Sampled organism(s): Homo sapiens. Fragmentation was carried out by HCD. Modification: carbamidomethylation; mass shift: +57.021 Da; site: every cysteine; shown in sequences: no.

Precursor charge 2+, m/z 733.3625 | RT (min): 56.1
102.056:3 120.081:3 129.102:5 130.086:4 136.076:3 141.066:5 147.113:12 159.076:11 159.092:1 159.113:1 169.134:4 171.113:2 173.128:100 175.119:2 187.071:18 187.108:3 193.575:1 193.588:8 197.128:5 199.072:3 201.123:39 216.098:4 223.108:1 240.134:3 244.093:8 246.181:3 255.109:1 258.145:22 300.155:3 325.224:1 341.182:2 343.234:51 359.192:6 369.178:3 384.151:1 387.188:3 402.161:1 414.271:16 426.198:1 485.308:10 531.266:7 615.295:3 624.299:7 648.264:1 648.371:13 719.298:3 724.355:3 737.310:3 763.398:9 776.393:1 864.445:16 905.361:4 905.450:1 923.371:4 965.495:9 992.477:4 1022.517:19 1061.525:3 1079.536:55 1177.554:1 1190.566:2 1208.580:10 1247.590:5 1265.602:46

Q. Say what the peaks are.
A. 129.102 -> y_1-H2O+; 130.086 -> y_1-NH3+; 136.076 -> Y immonium; 141.066 -> internal-GT-H2O; 147.113 -> y_1+; 159.076 -> internal-GT; 169.134 -> internal-PV-CO; 171.113 -> b_1+; 197.128 -> internal-PV; 216.098 -> internal-GGT; 240.134 -> internal-AAP; 246.181 -> y_2+; 325.224 -> y_3-H2O+; 343.234 -> y_3+; 359.192 -> a_3+; 369.178 -> b_3-H2O+; 387.188 -> b_3+; 414.271 -> y_4+; 426.198 -> b_4-H2O+; 485.308 -> y_5+; 531.266 -> y_11-H2O++; 648.371 -> y_6+; 724.355 -> p-H2O++; 763.398 -> y_7+; 864.445 -> y_8+; 965.495 -> y_9+; 1022.517 -> y_10+; 1061.525 -> y_11-H2O+; 1079.536 -> y_11+

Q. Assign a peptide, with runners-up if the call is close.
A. {"[Acetyl]-KTDGGTTDYAAPVK": "98%"}